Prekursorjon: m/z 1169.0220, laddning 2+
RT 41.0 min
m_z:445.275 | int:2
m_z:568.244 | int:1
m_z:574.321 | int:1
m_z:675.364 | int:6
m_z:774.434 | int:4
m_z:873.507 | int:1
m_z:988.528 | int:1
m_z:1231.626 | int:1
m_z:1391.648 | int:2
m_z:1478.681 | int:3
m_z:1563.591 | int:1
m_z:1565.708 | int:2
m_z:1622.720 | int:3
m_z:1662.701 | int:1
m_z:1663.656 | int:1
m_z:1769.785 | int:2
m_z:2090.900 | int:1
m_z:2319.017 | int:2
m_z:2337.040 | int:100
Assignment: VFSSM[+15.9949]FGSSC[+57.0215]NEDVVTEQVAK
Conf.: 0.99
PTMs: oxidation on M5 and carbamidomethylation on C10
Molecular formula: C98H153N25O37S2
Cleavages seen: 13 of 20
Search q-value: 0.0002
Precursor neutral mass: 2336.029 Da
Ions assigned: 445.275 = y4+, 574.321 = y5+ +E, 675.364 = y6+ +T, 774.434 = y7+ +V, 873.507 = y8+ +V, 988.528 = y9+ +D, 1231.626 = y11+ +NE, 1391.648 = y12+ +C[+57.0215], 1478.681 = y13+ +S, 1565.708 = y14+ +S, 1622.720 = y15+ +G, 1769.785 = y16+ +F, 2090.900 = y19+ +SSM[+15.9949], 568.244 = b5+, 1563.591 = b14+, 1662.701 = b15+ +V, 2337.040 = prec+

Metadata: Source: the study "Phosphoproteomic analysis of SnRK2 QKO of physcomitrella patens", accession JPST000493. Phosphopeptide analysis by LC-MS/MS on a TripleTOF 5600; identification with Mascot and label-free quantification with Skyline. Conditions of this sample: organism: Physcomitrella patens. The protease used was trypsin. Instrument for these spectra: TripleTOF 5600.